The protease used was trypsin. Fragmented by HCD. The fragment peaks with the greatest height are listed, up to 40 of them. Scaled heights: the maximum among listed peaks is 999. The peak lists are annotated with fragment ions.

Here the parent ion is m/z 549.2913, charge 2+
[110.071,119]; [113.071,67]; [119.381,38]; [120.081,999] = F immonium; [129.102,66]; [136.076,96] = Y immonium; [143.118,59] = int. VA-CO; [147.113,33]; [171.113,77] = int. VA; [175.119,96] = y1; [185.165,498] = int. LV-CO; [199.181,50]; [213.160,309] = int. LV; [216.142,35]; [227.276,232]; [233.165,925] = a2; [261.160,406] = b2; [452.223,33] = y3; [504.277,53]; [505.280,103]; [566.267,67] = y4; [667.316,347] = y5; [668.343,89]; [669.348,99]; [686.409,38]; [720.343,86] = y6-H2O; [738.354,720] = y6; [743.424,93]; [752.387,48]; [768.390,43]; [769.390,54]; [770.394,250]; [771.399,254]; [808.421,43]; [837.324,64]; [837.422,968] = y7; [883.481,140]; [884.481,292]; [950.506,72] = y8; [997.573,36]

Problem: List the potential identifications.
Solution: FLVATNNYR (99%)

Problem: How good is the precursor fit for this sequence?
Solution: Theory gives m/z 549.2905; the error is then +1.4 ppm.

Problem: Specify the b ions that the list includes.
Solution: b2.